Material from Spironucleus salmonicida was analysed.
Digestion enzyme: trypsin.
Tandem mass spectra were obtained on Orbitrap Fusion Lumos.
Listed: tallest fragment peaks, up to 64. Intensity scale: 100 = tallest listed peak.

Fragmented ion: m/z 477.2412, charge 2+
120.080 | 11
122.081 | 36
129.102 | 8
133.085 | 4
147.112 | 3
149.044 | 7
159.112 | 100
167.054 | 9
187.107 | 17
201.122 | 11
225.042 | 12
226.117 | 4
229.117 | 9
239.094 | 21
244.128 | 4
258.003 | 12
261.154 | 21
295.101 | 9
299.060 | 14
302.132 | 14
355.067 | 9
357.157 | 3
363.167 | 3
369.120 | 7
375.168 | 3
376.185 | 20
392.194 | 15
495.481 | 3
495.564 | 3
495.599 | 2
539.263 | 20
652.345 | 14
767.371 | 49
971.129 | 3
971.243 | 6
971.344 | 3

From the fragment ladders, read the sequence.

Precursor m/z = 477.2412, charge = 2+, neutral mass = 952.468 Da.

The y-ion series, read from the C-terminus, with a start of 19.018 (water plus a proton):
y1 147.112: +128.094 = K
y2 261.154: +114.042 = N
y3 392.194: +131.040 = M
y4 539.263: +147.069 = F
y5 652.345: +113.082 = L/I
y6 767.371: +115.026 = D
Gap from the last y ion to MH+: 186.10 = tentatively S + V, order unknown

b ladder, starting at 1.007 for a proton, read from the N-terminus:
b2 187.107: +186.100 = tentatively S + V, order unknown
b3 302.132: +115.025 = D

Putting the steps together: [186.100 Da]DLFMNK. This is not a full sequence. Read L as L or I.

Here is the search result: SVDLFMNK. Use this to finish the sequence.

186.100 = SV (calculated 186.100)
Calculated mass 952.469 Da; observed 952.468 Da.

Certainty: firm, 99%
Peaks accounted for: a2 at 159.112 | y6 at 767.371 | y2 at 261.154 | DLF internal at 376.185 | y4 at 539.263 | b2 at 187.107 | y3 at 392.194 | y5 at 652.345 | b3 at 302.132 | imm. F at 120.080 | DL-CO internal at 201.122 | DL internal at 229.117 | y1-H2O at 129.102 | y2-NH3 at 244.128 | y1 at 147.112 | y3-NH3 at 375.168